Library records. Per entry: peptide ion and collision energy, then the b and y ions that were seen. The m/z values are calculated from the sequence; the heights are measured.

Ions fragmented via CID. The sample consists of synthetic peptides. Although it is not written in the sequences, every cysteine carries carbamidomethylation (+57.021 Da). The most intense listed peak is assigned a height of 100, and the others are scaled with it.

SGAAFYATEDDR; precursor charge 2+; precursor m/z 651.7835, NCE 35
1) 216.098  7% b3
2) 287.135  11% b4
3) 290.146  10% y2
4) 405.173  13% y3
5) 434.203  32% b5
6) 435.185  6% y7^2+
7) 508.720  1% y8^2+
8) 534.215  20% y4
9) 544.238  4% y9^2+
10) 597.267  36% b6
11) 608.267  1% y11^2+
12) 635.263  41% y5
13) 668.304  16% b7
14) 706.300  67% y6
15) 769.352  8% b8
16) 869.364  100% y7
17) 898.394  6% b9
18) 1013.421  8% b10
19) 1016.432  48% y8
20) 1087.469  11% y9
21) 1128.448  4% b11
22) 1158.506  1% y10

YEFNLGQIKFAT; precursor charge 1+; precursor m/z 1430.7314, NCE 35
1) 440.182  1% b3
2) 466.266  2% y4
3) 554.225  2% b4
4) 579.350  3% y5
5) 667.309  5% b5
6) 707.409  4% y6
7) 724.330  1% b6
8) 764.430  7% y7
9) 852.389  10% b7
10) 877.514  5% y8
11) 965.473  29% b8
12) 991.557  4% y9
13) 1093.568  8% b9
14) 1138.625  18% y10
15) 1240.636  71% b10
16) 1267.668  1% y11
17) 1311.673  100% b11

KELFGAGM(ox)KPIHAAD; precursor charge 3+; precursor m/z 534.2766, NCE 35
1) 186.118  1% b3^2+
2) 205.082  6% y2
3) 207.093  1% y4^2+
4) 258.145  3% b2
5) 276.119  6% y3
6) 288.163  1% b5^2+
7) 312.161  2% y6^2+
8) 323.682  1% b6^2+
9) 352.192  1% b7^2+
10) 371.229  3% b3
11) 376.208  2% y7^2+
12) 413.178  7% y4
13) 425.710  2% b8^2+
14) 449.726  3% y8^2+
15) 478.237  9% y9^2+
16) 489.758  3% b9^2+
17) 518.297  7% b4
18) 538.284  1% b10^2+
19) 542.266  4% y11^2+
20) 575.319  3% b5
21) 594.826  5% b11^2+
22) 615.800  17% y12^2+
23) 623.315  24% y6
24) 646.356  10% b6
25) 663.355  46% b12^2+
26) 672.342  43% y13^2+
27) 698.874  29% b13^2+
28) 703.377  6% b7
29) 734.392  11% b14^2+
30) 736.864  100% y14^2+
31) 751.410  6% y7
32) 850.413  6% b8
33) 898.445  1% y8
34) 955.467  3% y9
35) 978.508  1% b9
36) 1026.504  1% y10
37) 1075.560  1% b10
38) 1083.525  1% y11
39) 1188.645  1% b11
40) 1230.594  1% y12

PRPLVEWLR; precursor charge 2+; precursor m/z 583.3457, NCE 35
1) 175.119  5% y1
2) 254.161  36% b2
3) 282.187  1% b5^2+
4) 288.203  3% y2
5) 302.166  2% y4^2+
6) 351.700  3% y5^2+
7) 408.242  1% y6^2+
8) 439.748  7% b7^2+
9) 464.298  3% b4
10) 474.282  34% y3
11) 496.290  8% b8^2+
12) 534.819  31% y8^2+
13) 563.366  6% b5
14) 603.325  6% y4
15) 692.409  29% b6
16) 702.393  6% y5
17) 815.477  3% y6
18) 878.488  7% b7
19) 912.530  100% y7
20) 991.572  18% b8

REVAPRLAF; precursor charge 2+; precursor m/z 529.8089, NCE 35
1) 166.086  5% y1
2) 228.632  1% b4^2+
3) 237.123  6% y2
4) 277.158  1% b5^2+
5) 286.151  3% b2
6) 302.184  1% y5^2+
7) 350.207  2% y3
8) 355.209  21% b6^2+
9) 385.219  2% b3
10) 387.237  1% y7^2+
11) 411.751  6% b7^2+
12) 447.269  25% b8^2+
13) 456.257  100% b4
14) 553.309  1% b5
15) 603.361  5% y5
16) 674.398  6% y6
17) 709.410  1% b6
18) 773.467  14% y7
19) 822.494  1% b7
20) 893.532  6% b8
21) 902.509  9% y8

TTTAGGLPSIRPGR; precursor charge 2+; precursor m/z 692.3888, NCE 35
1) 203.103  2% b2
2) 232.140  3% y2
3) 304.150  3% b3
4) 329.193  53% y3
5) 375.187  5% b4
6) 391.735  32% y7^2+
7) 432.209  5% b5
8) 448.277  11% y8^2+
9) 476.788  9% y9^2+
10) 485.294  15% y4
11) 489.230  5% b6
12) 505.299  17% y10^2+
13) 528.296  9% b11^2+
14) 540.817  36% y11^2+
15) 576.822  15% b12^2+
16) 591.341  49% y12^2+
17) 598.378  14% y5
18) 602.314  9% b7
19) 605.333  8% b13^2+
20) 641.865  16% y13^2+
21) 685.410  14% y6
22) 699.367  3% b8
23) 782.463  100% y7
24) 786.399  4% b9
25) 895.547  9% y8
26) 899.483  5% b10
27) 952.569  10% y9
28) 1009.590  18% y10
29) 1055.584  63% b11
30) 1080.627  6% y11
31) 1152.637  2% b12
32) 1181.675  5% y12
33) 1209.659  17% b13

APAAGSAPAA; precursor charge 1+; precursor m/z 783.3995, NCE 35
1) 240.134  5% b3
2) 258.145  9% y3
3) 311.171  3% b4
4) 329.182  23% y4
5) 368.193  4% b5
6) 416.214  2% y5
7) 455.225  39% b6
8) 473.235  3% y6
9) 526.262  100% b7
10) 544.273  15% y7
11) 615.310  6% y8
12) 623.315  14% b8
13) 694.352  84% b9
14) 712.362  17% y9

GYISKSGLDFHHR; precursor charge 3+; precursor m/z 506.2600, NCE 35
1) 156.593  1% y2^2+
2) 175.119  8% y1
3) 221.092  13% b2
4) 225.122  7% y3^2+
5) 275.155  1% b5^2+
6) 298.656  42% y4^2+
7) 312.178  16% y2
8) 318.671  1% b6^2+
9) 334.176  5% b3
10) 347.182  1% b7^2+
11) 356.170  3% y5^2+
12) 403.724  1% b8^2+
13) 412.712  1% y6^2+
14) 421.208  4% b4
15) 441.222  5% y7^2+
16) 449.237  10% y3
17) 461.237  1% b9^2+
18) 484.738  26% y8^2+
19) 534.772  1% b10^2+
20) 548.786  11% y9^2+
21) 549.303  9% b5
22) 592.302  100% y10^2+
23) 596.305  8% y4
24) 603.301  5% b11^2+
25) 636.335  2% b6
26) 648.844  96% y11^2+
27) 671.831  10% b12^2+
28) 693.357  1% b7
29) 711.332  5% y5
30) 730.376  1% y12^2+
31) 806.441  1% b8
32) 824.416  1% y6
33) 881.438  2% y7
34) 921.468  18% b9
35) 968.470  3% y8
36) 1068.536  2% b10
37) 1096.565  1% y9
38) 1205.595  1% b11

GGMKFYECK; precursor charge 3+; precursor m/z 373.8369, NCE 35
1) 115.050  6% b2
2) 147.113  1% y1
3) 154.075  1% y2^2+
4) 218.597  2% y3^2+
5) 246.091  1% b3
6) 261.131  2% b5^2+
7) 300.128  9% y4^2+
8) 307.143  8% y2
9) 342.662  6% b6^2+
10) 374.186  1% b4
11) 407.184  3% b7^2+
12) 436.186  23% y3
13) 437.710  39% y6^2+
14) 487.199  1% b8^2+
15) 503.230  100% y7^2+
16) 521.254  5% b5
17) 531.741  18% y8^2+
18) 599.249  6% y4
19) 684.317  2% b6
20) 746.318  3% y5
21) 813.360  1% b7
22) 874.413  1% y6